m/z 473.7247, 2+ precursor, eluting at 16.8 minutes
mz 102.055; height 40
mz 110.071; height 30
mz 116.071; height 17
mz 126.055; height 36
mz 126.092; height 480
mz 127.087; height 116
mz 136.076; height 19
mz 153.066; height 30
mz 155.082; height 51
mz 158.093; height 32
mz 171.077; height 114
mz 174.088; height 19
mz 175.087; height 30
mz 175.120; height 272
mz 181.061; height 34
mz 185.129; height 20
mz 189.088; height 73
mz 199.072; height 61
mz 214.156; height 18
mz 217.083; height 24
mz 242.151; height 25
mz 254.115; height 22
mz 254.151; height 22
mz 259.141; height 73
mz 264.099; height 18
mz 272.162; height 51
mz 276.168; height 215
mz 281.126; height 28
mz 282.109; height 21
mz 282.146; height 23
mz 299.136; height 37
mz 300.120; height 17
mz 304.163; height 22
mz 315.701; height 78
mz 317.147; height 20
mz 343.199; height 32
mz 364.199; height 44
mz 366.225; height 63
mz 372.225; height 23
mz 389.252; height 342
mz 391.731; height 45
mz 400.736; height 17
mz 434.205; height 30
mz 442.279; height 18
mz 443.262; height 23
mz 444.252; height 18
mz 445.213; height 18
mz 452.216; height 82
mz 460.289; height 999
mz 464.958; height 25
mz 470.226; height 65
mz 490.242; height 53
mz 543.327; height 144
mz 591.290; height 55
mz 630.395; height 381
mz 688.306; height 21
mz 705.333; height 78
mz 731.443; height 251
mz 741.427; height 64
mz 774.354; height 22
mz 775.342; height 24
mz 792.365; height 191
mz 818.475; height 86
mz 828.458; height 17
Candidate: GPSNTWER
Posterior probability: 99%
Mods: none | Elemental formula: C40H59N13O14 | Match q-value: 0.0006 | From protein: Uncharacterized oxidoreductase YNL181W (PBR1, P53878) | Organism: Saccharomyces cerevisiae | Order taken from the database: none
Assigned peaks: 175.120 y1; 304.163 y2; 490.242 y3; 591.290 y4; 705.333 y5; 792.365 y6; 445.213 y7++; 155.082 b2; 158.093 y1-NH3; 688.306 y5-NH3; 774.354 y6-H2O; 775.342 y6-NH3; 127.087 a2; 102.055 E immonium

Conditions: The biological source of the sample is Saccharomyces cerevisiae. Bead-beating lysis, reduction/alkylation, LysC digestion (or Sulfo-NHS acetylation plus trypsin for Lys variants), C18 stage-tip desalting; C18 nanoLC 95-min gradient, Orbitrap Eclipse data-dependent HCD MS/MS. Conditions of this sample: material: cells; medium: medium lacking leucine and uracil. Cleavage enzyme: trypsin. Fragmentation: HCD; instrument: Orbitrap Eclipse.